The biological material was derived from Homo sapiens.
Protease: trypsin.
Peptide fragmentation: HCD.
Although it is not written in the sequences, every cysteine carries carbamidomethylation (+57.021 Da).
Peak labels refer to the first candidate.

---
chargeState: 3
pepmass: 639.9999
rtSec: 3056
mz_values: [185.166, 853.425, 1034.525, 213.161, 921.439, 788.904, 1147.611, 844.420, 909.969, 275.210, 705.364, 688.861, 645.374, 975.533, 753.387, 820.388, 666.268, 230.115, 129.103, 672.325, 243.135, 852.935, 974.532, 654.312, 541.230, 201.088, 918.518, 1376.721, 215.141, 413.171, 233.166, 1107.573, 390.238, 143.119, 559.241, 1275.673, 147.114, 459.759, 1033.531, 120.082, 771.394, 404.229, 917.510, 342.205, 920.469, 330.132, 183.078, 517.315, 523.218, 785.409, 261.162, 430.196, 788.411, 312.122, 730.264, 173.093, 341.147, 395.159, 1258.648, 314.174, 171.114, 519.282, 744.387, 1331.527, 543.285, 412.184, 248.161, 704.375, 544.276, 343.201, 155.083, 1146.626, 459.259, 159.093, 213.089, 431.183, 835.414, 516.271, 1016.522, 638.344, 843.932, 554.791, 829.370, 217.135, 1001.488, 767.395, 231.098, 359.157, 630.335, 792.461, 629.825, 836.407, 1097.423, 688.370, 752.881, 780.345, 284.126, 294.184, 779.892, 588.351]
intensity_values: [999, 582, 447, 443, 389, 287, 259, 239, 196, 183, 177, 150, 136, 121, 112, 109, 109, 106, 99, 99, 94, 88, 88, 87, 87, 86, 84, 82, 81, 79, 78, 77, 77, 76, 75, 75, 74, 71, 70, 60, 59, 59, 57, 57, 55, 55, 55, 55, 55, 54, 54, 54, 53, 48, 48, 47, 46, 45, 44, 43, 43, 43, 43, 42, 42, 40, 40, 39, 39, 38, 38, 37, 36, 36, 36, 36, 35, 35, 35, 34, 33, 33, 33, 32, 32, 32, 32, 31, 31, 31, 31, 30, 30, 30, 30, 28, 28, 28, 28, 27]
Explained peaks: 129.103 -> y1-H2O; 147.114 -> y1; 159.093 -> Imm-W; 173.093 -> int. EA-CO; 183.078 -> int. EA-H2O; 185.166 -> a2; 201.088 -> int. EA; 213.089 -> int. ET-H2O; 213.161 -> b2; 215.141 -> int. LT; 230.115 -> int. TQ; 231.098 -> int. ET; 243.135 -> int. LE; 275.210 -> y2; 312.122 -> int. EAE-H2O; 314.174 -> int. LEA; 330.132 -> int. EAE; 341.147 -> int. ETQ-H2O; 342.205 -> b3; 343.201 -> int. TQI; 359.157 -> int. ETQ; 390.238 -> y3; 430.196 -> int. AETQ; 431.183 -> int. EAET; 519.282 -> y4; 629.825 -> y10-NH3^2+; 638.344 -> y10^2+; 688.861 -> y11^2+; 705.364 -> y5; 744.387 -> y12-H2O^2+; 753.387 -> y12^2+; 771.394 -> b7; 779.892 -> y13-H2O^2+; 788.904 -> y13^2+; 820.388 -> y6; 844.420 -> y14-H2O^2+; 853.425 -> y14^2+; 909.969 -> y15^2+; 921.439 -> y7; 1016.522 -> y8-H2O; 1034.525 -> y8; 1147.611 -> y9; 1258.648 -> y10-NH3; 1275.673 -> y10; 1376.721 -> y11
What it could be:
- VLEAETQILTDWQ[+0.9840]DKK (0.99)
Formula: C85H136N20O30
Precursor error: +2.5 ppm
Explained intensity: 68%
Bonds covered: 15 of 15
Source protein: Transcriptional adapter 3 (TADA3, O75528)
Measured neutral mass: 1916.978 Da
Residues whose order the peaks leave open: none